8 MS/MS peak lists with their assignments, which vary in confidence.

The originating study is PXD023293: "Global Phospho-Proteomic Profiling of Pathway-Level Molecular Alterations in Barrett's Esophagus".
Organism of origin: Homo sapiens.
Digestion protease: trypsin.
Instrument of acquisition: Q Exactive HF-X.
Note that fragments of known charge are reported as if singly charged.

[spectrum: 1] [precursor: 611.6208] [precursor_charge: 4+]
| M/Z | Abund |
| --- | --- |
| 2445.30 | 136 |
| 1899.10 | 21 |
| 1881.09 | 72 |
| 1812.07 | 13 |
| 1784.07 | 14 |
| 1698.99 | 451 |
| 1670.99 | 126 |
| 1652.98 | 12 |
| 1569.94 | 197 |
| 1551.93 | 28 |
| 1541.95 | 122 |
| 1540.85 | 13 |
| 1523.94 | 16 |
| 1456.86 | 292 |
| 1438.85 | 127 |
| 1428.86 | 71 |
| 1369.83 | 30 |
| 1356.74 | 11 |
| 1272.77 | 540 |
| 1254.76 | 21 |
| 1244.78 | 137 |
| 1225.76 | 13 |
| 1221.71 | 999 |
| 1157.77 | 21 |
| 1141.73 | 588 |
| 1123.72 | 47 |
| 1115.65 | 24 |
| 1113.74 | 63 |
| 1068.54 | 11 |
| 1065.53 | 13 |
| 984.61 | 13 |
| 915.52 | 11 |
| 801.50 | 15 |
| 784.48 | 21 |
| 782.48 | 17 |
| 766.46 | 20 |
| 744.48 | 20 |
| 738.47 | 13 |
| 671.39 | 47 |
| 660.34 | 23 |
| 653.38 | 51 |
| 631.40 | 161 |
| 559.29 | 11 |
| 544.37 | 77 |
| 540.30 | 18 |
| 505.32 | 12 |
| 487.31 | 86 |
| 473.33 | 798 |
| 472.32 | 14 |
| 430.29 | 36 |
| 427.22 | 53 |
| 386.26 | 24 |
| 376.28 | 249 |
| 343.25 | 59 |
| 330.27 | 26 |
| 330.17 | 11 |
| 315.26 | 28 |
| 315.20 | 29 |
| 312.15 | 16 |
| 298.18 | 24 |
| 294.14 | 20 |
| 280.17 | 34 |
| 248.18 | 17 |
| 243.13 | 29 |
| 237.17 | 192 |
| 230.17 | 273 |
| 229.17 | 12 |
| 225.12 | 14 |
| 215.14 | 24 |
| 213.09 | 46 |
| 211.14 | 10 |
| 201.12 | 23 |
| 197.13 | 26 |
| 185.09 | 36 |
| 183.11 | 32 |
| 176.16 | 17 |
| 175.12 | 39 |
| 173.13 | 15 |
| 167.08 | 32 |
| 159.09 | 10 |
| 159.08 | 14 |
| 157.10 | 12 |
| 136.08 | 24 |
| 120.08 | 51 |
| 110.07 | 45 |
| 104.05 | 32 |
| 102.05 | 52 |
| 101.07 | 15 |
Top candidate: (tmt)-LSGPSLK(tmt)MPSLEISAPK(tmt) at M+1
Conf.: 99%
PTMs: a TMT 6/10/11-plex tag on the N-terminus, a TMT 6/10/11-plex tag on K7 and a TMT 6/10/11-plex tag on K17 | Molecular formula: C102[13C]12H195N22[15N]3O30S | Calculated monoisotopic mass: 2441.4536 Da | Share of listed intensity explained: 75% | From protein: Neuroblast differentiation-associated protein AHNAK (AHNAK, Q09666) | Location: 4899-4915 | Stretches of unproven order: P4-S5
Fragment matches: 473.33 = y2; 1141.73 = b7; 1272.77 = b8; 1698.99 = b12; 1456.86 = b10; 230.17 = tag ion; 376.28 = y1; 1569.94 = b11; 237.17 = y2^2; 631.40 = y4; 1244.78 = a8; 1438.85 = b10-H2O; 1670.99 = a12; 1541.95 = a11; 487.31 = b3; 544.37 = y3; 1881.09 = b14-H2O; 1428.86 = a10; 1113.74 = a7; 343.25 = b1; 427.22 = int(PSLE); 102.05 = E immonium; 653.38 = b5-H2O; 1123.72 = b7-H2O; 671.39 = b5; 185.09 = int(PS); 430.29 = b2; 280.17 = int(PSL-H2O); 104.05 = M immonium; 183.11 = int(SL-H2O); 167.08 = int(PS-H2O); 1369.83 = b9; 243.13 = int(LE); 315.26 = a1; 1551.93 = b11-H2O; 215.14 = int(LE-CO); 298.18 = int(PSL); 201.12 = int(SL); 1899.10 = b14; 784.48 = b6; 1254.76 = b8-H2O; 744.48 = y5; 766.46 = b6-H2O; 540.30 = int(PSLEI); 312.15 = int(SLE-H2O); 173.13 = int(SL-CO); 225.12 = int(LE-H2O); 1784.07 = a13; 159.08 = int(SA); 1812.07 = b13; 157.10 = int(PS-CO); 330.17 = int(SLE)

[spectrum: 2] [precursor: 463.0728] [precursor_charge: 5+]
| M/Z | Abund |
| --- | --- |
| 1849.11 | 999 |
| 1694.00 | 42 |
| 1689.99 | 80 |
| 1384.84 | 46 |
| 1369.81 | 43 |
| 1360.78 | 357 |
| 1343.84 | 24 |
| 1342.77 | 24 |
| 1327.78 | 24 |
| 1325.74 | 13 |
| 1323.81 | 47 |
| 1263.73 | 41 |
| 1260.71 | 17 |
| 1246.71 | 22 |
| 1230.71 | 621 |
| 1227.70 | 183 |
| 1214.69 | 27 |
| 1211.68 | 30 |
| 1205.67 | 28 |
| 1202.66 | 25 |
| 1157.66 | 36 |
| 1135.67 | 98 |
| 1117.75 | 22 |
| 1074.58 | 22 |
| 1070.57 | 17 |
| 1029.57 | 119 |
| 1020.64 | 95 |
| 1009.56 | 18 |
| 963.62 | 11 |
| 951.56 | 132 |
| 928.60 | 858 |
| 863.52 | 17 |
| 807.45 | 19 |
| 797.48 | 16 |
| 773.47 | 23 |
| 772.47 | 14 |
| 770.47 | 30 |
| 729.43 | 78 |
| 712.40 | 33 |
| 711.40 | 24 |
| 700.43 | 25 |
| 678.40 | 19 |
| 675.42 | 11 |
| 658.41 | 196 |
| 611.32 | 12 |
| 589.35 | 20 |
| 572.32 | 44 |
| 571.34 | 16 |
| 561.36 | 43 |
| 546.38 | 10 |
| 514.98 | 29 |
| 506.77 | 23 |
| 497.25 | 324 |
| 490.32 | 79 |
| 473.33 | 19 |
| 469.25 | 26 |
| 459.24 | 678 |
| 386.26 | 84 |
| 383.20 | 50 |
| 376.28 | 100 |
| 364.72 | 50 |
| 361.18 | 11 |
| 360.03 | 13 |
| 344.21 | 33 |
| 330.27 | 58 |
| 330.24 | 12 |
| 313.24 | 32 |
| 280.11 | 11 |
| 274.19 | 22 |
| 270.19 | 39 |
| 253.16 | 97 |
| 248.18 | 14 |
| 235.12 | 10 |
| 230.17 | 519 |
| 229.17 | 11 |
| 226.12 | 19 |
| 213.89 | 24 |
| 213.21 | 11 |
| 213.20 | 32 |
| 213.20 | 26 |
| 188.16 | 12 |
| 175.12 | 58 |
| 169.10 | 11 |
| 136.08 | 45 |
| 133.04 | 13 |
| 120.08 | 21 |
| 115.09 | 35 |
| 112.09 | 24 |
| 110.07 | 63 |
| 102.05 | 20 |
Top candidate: RPENPK(tmt)PQDGK(tmt)ETK(tmt)
Conf.: 99%
PTMs: a TMT 6/10/11-plex tag on K6, a TMT 6/10/11-plex tag on K11 and a TMT 6/10/11-plex tag on K14 | Molecular formula: C92[13C]12H174N25[15N]3O30 | Calculated monoisotopic mass: 2310.3264 Da | Share of listed intensity explained: 24% | From protein: Y-box-binding protein 1 (YBX1, P67809) | Location: 291-304 | Stretches of unproven order: R1-E3, P5-K6, K11-T13
Fragment matches: 230.17 = tag ion; 1360.78 = y8; 497.25 = b4; 951.56 = b6; 376.28 = y1; 1135.67 = y6; 1020.64 = y5; 383.20 = b3; 1263.73 = y7; 469.25 = a4; 112.09 = R-NH3 immonium; 1342.77 = y8-H2O; 1246.71 = y7-NH3; 102.05 = E immonium; 963.62 = y4

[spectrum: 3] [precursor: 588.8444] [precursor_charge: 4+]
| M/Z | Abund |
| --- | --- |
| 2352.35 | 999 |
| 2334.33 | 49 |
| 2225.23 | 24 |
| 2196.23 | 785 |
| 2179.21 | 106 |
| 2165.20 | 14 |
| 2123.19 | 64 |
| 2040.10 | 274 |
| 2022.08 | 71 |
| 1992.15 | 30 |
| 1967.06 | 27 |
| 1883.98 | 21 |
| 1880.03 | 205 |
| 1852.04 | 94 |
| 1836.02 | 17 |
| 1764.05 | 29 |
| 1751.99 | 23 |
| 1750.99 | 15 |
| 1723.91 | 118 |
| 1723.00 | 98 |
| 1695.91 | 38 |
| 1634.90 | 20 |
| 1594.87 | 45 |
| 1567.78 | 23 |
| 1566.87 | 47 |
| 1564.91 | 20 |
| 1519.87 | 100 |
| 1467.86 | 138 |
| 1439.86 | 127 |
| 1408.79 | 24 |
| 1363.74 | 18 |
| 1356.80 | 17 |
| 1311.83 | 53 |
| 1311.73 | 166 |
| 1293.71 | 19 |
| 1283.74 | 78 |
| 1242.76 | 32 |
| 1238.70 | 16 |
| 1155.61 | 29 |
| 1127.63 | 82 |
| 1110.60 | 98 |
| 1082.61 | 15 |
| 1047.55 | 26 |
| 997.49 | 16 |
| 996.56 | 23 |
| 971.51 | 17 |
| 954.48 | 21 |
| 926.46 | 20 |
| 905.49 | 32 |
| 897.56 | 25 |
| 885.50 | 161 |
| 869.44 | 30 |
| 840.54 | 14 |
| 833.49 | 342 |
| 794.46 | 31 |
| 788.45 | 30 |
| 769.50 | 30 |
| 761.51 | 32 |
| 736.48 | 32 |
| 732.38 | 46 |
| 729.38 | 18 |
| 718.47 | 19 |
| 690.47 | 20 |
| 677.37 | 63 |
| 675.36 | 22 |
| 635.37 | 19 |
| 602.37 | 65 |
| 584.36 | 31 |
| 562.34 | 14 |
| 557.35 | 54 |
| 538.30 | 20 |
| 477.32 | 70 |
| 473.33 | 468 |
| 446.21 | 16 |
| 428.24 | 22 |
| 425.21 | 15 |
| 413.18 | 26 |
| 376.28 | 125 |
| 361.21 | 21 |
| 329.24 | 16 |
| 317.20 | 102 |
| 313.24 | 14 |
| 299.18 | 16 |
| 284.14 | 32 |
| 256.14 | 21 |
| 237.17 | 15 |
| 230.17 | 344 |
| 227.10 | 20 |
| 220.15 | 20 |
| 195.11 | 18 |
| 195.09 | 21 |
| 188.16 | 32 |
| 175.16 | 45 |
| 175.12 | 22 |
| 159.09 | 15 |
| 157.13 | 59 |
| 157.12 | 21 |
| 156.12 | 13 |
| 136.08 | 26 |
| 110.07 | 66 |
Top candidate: (tmt)-MK(tmt)N(deam)YNK(tmt)PWEPK(tmt)
Conf.: 99%
PTMs: a TMT 6/10/11-plex tag on the N-terminus, a TMT 6/10/11-plex tag on K2, deamidation on N3, a TMT 6/10/11-plex tag on K6 and a TMT 6/10/11-plex tag on K11 | Molecular formula: C98[13C]16H178N20[15N]4O26S | Calculated monoisotopic mass: 2351.3483 Da | Share of listed intensity explained: 52% | From protein: ATP synthase F(0) complex subunit 8 (MT-ATP8, P03928) | Location: 44-54 | Stretches of unproven order: none
Fragment matches: 2352.35 = prec; 473.33 = y2; 230.17 = tag ion; 833.49 = b3; 1880.03 = b9; 885.50 = y5; 1467.86 = b6; 1439.86 = a6; 376.28 = y1; 1519.87 = y8; 1723.00 = a8; 1110.60 = b5; 1852.04 = a9; 602.37 = y3; 1242.76 = y6; 584.36 = y3-H2O; 1992.15 = y10; 788.45 = y4; 413.18 = int(PWE); 136.08 = Y immonium; 1751.99 = b8 iso1; 996.56 = b4; 361.21 = b1; 1634.90 = y9; 1564.91 = b7; 690.47 = a2; 718.47 = b2; 635.37 = int(YNK(tmt)); 1356.80 = y7; 1082.61 = a5; 1750.99 = b8; 159.09 = W immonium; 237.17 = y2^2

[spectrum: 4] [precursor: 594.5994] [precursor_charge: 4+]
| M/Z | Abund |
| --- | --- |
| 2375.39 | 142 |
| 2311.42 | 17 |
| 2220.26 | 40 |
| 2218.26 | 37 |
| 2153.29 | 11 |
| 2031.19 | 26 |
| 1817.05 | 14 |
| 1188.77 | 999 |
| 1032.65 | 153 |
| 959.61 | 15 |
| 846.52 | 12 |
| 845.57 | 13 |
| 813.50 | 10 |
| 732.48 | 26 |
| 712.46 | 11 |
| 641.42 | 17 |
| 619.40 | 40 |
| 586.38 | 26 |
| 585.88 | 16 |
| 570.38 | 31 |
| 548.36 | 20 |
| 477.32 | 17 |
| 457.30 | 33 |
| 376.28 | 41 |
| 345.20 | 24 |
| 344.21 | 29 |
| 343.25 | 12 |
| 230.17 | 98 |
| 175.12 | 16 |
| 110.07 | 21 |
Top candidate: (tmt)-N(deam)TLPTK(tmt)ETIEQEK(tmt)R
Conf.: 45%
Other contenders: (tmt)-NITRGLEEEFIRIQAK(tmt), probability 10%
The evidence is split between these peptides.
Fragment matches for the leading candidate: 2375.39 = prec; 230.17 = tag ion; 2031.19 = y13; 345.20 = b1; 175.12 = y1; 1817.05 = y11

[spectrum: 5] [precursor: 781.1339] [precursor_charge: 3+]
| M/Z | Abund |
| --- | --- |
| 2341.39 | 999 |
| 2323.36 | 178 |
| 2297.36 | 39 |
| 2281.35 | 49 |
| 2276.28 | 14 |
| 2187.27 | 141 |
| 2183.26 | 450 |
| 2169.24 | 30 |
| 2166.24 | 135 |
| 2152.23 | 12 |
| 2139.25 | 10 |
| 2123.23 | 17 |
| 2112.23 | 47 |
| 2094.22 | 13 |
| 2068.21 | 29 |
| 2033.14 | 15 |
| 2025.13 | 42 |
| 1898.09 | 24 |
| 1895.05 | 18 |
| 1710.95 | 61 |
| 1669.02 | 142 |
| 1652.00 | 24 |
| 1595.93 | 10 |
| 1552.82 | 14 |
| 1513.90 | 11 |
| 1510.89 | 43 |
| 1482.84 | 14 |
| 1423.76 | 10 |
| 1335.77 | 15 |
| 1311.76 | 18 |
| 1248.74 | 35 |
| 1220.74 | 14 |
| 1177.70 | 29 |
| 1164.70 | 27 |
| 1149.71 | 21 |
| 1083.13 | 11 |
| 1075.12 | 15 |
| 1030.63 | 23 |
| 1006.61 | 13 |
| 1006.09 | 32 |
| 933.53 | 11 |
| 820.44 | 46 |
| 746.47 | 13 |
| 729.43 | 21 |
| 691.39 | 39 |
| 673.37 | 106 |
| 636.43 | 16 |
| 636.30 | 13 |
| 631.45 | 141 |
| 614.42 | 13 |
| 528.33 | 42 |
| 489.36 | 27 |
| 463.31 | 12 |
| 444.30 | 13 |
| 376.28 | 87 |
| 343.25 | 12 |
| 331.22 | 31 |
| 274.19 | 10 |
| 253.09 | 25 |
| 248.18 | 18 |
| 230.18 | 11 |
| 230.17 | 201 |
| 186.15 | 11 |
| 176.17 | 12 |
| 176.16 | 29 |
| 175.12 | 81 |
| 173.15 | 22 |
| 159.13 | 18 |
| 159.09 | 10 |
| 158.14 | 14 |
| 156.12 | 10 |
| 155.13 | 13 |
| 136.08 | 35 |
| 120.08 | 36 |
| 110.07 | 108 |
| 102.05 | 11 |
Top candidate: (tmt)-TLNN(deam)K(tmt)FASFIDK(tmt)VR
Conf.: 80%
Other contenders: (tmt)-TLN(deam)NK(tmt)FASFIDK(tmt)VR, probability 20%
These differ only in where the modification sits.
Fragment matches for the leading candidate: 2341.39 = prec; 230.17 = tag ion; 1669.02 = y10; 631.45 = y3; 673.37 = b4; 175.12 = y1; 1710.95 = b11; 691.39 = int(N(deam)K(tmt)FA); 120.08 = F immonium; 1248.74 = b7; 1006.09 = y13^2; 331.22 = b1; 1177.70 = b6; 2068.21 = b12; 1164.70 = y8; 1898.09 = y12; 1652.00 = y10-NH3; 1030.63 = b5; 1149.71 = a6; 1311.76 = y9; 1335.77 = b8; 1482.84 = b9; 1220.74 = a7; 614.42 = y3-NH3; 444.30 = b2; 746.47 = y4; 1595.93 = b10; 274.19 = y2

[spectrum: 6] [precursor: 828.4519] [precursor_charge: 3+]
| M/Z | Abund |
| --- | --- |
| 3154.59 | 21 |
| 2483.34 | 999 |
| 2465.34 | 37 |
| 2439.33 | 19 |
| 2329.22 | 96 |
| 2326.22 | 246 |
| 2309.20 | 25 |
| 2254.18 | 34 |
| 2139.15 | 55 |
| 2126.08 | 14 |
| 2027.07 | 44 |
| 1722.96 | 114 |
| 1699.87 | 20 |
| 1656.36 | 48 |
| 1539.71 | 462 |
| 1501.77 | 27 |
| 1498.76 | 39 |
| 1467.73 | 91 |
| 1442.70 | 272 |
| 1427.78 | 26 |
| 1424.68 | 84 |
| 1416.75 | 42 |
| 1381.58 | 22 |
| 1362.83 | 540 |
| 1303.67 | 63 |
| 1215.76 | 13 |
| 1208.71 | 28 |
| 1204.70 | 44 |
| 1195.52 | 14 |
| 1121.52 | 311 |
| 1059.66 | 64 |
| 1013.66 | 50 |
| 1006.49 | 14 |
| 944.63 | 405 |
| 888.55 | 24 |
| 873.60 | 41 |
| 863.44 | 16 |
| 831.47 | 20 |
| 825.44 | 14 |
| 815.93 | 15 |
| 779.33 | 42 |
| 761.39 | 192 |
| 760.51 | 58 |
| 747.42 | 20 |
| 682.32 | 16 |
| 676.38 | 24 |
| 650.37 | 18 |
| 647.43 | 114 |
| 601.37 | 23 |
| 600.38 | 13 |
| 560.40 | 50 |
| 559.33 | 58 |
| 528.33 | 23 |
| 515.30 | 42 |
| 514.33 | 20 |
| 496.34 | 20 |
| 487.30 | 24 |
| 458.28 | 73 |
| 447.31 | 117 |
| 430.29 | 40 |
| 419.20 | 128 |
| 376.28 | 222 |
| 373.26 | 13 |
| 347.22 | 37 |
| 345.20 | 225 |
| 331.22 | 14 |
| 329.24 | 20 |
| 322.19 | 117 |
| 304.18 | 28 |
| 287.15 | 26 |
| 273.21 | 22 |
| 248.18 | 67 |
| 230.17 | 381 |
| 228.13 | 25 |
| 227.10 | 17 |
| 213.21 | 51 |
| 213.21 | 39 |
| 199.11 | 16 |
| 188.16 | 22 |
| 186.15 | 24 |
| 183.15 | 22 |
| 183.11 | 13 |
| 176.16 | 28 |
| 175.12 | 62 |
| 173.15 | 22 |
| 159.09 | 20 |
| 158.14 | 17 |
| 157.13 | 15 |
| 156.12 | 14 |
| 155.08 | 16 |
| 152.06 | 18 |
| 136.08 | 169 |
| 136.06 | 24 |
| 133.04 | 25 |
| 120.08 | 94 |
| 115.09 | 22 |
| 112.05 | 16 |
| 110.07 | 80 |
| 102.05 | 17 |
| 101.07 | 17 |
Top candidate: (tmt)-DITSDTSGDFRN(deam)ALLSLAK(tmt)
Conf.: 99%
PTMs: a TMT 6/10/11-plex tag on the N-terminus, deamidation on N12 and a TMT 6/10/11-plex tag on K19 | Molecular formula: C102[13C]8H181N25[15N]2O37 | Calculated monoisotopic mass: 2482.3321 Da | Share of listed intensity explained: 63% | From protein: Annexin A1 (ANXA1, P04083) | Location: 167-185 | Stretches of unproven order: S4-D5, T6-G8
Fragment matches: 2483.34 = prec; 1362.83 = y10; 1539.71 = b12; 944.63 = y7; 230.17 = tag ion; 1121.52 = b9; 345.20 = b1; 376.28 = y1; 761.39 = b5; 419.20 = int(DFR); 447.31 = y2; 647.43 = y4; 1722.96 = y14; 120.08 = F immonium; 1424.68 = b11; 458.28 = b2; 1059.66 = y8; 760.51 = y5; 559.33 = b3; 2139.15 = y18; 560.40 = y3; 873.60 = y6; 430.29 = a2; 304.18 = int(FR); 1006.49 = b8; 1215.76 = y9

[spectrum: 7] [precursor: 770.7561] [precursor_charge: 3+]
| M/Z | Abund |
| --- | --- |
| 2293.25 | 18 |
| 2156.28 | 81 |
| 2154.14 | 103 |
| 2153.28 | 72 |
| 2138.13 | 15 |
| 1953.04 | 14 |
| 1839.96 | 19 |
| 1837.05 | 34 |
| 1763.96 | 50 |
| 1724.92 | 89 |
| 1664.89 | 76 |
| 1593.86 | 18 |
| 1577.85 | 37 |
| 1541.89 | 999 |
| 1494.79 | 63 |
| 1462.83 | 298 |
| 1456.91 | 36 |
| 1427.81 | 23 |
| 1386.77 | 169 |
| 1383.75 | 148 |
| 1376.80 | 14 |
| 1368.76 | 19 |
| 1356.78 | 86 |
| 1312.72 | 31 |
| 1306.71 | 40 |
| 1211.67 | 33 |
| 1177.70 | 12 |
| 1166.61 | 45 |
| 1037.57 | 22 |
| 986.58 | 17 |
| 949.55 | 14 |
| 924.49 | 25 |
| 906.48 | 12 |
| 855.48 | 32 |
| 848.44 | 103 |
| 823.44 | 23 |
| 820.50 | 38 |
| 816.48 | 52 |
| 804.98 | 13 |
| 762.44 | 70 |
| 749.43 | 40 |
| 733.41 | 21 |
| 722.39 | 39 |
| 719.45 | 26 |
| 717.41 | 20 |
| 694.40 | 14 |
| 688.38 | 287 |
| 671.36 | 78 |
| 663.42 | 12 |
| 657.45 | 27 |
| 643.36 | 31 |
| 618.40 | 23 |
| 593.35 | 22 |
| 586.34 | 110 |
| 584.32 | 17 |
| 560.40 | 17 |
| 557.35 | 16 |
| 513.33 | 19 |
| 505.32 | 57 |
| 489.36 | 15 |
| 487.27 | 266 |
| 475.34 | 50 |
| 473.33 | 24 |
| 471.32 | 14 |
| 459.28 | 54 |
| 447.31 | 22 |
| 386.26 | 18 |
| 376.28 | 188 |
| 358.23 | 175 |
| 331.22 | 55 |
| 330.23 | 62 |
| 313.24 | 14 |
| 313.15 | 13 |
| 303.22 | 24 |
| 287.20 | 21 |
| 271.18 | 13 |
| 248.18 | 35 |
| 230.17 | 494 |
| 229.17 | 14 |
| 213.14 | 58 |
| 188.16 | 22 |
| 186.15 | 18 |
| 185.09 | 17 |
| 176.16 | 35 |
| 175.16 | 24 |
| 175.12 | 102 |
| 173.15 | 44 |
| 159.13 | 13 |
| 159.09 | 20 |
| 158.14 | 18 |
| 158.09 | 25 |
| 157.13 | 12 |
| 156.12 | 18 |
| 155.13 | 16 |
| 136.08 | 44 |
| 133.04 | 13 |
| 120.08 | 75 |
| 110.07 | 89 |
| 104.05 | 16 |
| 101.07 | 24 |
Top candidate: (tmt)-QLDFN(deam)SSK(tmt)DVAVMQLR
Conf.: 99%
PTMs: a TMT 6/10/11-plex tag on the N-terminus, deamidation on N5 and a TMT 6/10/11-plex tag on K8 | Molecular formula: C95[13C]8H170N24[15N]2O31S | Calculated monoisotopic mass: 2309.2455 Da | Share of listed intensity explained: 32% | From protein: Coatomer subunit alpha (COPA, P53621) | Location: 343-358 | Stretches of unproven order: S6-D9, M13-L15
Fragment matches: 230.17 = tag ion; 1462.83 = y11; 358.23 = b1; 586.34 = b3; 848.44 = b5; 175.12 = y1; 1724.92 = y13; 1664.89 = b11; 120.08 = F immonium; 1494.79 = b9; 330.23 = a1; 816.48 = y7; 1763.96 = b12; 1577.85 = y12; 158.09 = y1-NH3; 101.07 = Q immonium; 733.41 = b4; 717.41 = y6; 1839.96 = y14; 1593.86 = b10; 104.05 = M immonium; 1953.04 = y15; 471.32 = b2; 271.18 = y2-NH3

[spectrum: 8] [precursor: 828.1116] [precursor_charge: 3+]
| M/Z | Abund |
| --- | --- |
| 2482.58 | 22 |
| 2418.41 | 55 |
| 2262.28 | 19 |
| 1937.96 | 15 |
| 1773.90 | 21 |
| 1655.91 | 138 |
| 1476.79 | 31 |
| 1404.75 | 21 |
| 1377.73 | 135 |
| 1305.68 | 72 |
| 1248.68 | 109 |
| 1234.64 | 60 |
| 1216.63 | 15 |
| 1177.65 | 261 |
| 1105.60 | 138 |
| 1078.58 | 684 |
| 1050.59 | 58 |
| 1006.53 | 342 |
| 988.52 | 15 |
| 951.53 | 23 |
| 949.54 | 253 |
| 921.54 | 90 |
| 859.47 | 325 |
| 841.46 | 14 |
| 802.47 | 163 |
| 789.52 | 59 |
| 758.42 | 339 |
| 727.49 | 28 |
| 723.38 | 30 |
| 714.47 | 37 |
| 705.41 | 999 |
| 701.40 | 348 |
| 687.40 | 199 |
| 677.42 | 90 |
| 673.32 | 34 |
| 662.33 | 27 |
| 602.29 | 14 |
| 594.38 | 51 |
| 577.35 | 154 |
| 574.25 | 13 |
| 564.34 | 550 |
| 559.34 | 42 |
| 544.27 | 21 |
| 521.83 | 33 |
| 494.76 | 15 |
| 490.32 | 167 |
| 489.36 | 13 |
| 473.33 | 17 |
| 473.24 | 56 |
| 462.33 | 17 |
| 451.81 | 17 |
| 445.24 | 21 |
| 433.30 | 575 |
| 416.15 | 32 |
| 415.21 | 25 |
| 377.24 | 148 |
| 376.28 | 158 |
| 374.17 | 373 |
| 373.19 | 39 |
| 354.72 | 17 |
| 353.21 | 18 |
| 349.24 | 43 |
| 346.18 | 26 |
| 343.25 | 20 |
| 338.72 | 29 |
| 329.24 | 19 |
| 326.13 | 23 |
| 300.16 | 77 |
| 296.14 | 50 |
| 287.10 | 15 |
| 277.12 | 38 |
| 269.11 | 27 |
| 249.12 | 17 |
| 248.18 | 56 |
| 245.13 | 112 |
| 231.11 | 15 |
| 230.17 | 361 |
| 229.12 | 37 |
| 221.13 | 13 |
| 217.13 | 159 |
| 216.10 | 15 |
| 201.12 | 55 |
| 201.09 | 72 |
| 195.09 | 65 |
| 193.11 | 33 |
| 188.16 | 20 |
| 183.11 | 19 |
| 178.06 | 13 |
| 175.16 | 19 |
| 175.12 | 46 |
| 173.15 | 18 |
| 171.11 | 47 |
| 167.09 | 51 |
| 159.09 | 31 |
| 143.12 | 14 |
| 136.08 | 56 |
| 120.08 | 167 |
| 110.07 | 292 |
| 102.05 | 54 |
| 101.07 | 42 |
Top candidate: (tmt)-FLSQPFQ(deam)VAEVFTGHMGK(tmt)
Conf.: 99%
PTMs: a TMT 6/10/11-plex tag on the N-terminus, deamidation on Q7 and a TMT 6/10/11-plex tag on K18 | Molecular formula: C110[13C]8H178N24[15N]2O30S | Calculated monoisotopic mass: 2481.3132 Da | Share of listed intensity explained: 89% | From protein: ATP synthase F(1) complex subunit beta, mitochondrial (ATP5F1B, P06576) | Location: 463-480 | Stretches of unproven order: none
Fragment matches: 705.41 = b4; 1078.58 = b7; 433.30 = y2; 564.34 = y3; 374.17 = int(PFQ(deam)); 230.17 = tag ion; 701.40 = y4; 1006.53 = y7; 758.42 = y5; 859.47 = y6; 110.07 = H immonium; 1177.65 = b8; 949.54 = b6; 687.40 = b4-H2O; 490.32 = b2; 120.08 = F immonium; 802.47 = b5; 217.13 = int(PF-CO); 376.28 = y1; 577.35 = b3; 377.24 = b1; 1105.60 = y8; 1377.73 = b10; 245.13 = int(PF); 1248.68 = b9; 921.54 = a6; 677.42 = a4; 300.16 = int(Q(deam)VA); 1305.68 = y10; 201.09 = int(AE); 195.09 = int(GH); 1234.64 = y9; 1050.59 = a7; 473.24 = int(PFQ(deam)V); 201.12 = int(LS); 102.05 = E immonium; 167.09 = int(GH-CO); 296.14 = int(TGH); 171.11 = int(VA); 349.24 = a1; 559.34 = b3-H2O; 101.07 = Q immonium; 373.19 = int(QPF); 277.12 = int(FQ(deam)); 229.12 = int(Q(deam)V); 673.32 = int(PFQ(deam)VAE); 1476.79 = b11; 269.11 = int(HM); 326.13 = int(GHM); 1404.75 = y11; 544.27 = int(PFQ(deam)VA); 183.11 = int(LS-H2O); 462.33 = a2; 249.12 = int(FT); 494.76 = y7-H2O^2; 231.11 = int(FT-H2O); 1216.63 = y9-H2O; 988.52 = y7-H2O; 216.10 = int(SQ); 841.46 = y6-H2O; 143.12 = int(VA-CO); 221.13 = int(FT-CO)